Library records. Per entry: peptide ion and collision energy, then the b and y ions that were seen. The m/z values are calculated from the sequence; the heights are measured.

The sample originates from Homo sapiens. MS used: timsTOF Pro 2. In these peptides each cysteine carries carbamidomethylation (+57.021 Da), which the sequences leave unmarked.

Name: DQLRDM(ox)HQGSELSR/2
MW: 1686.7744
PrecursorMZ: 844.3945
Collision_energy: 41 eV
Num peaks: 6
504.278 72 y(4)
513.278 61 b(4)
591.310 100 y(5)
648.331 57 y(6)
912.399 76 b(7)
1097.479 63 b(9)

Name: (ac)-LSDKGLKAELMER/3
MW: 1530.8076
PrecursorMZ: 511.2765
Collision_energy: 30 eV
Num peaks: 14
428.250 21 b(8)++
435.202 59 y(3)
523.787 28 y(9)++
543.277 31 b(5)
548.286 100 y(4)
587.834 40 y(10)++
645.348 40 y(11)++
656.361 57 b(6)
677.329 23 y(5)
688.864 21 y(12)++
748.366 20 y(6)
876.461 11 y(7)
989.545 36 y(8)
1046.566 42 y(9)

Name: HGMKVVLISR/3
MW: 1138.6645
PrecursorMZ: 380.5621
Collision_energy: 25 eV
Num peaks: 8
195.088 71 b(2)
277.149 100 b(5)++
326.128 21 b(3)
375.235 36 y(3)
454.223 33 b(4)
488.319 75 y(4)
553.292 75 b(5)
587.388 38 y(5)

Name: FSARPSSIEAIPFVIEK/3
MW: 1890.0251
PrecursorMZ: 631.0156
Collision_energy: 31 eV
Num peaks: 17
366.718 35 y(6)++
389.239 57 y(3)
423.727 10 b(8)++
462.246 17 b(4)
488.248 48 b(9)++
523.767 40 b(10)++
635.376 8 y(5)
732.429 100 y(6)
733.363 16 b(7)
828.970 47 y(15)++
845.513 8 y(7)
846.447 26 b(8)
975.489 30 b(9)
1045.593 8 y(9)
1046.526 43 b(10)
1159.611 8 b(11)
1332.741 8 y(12)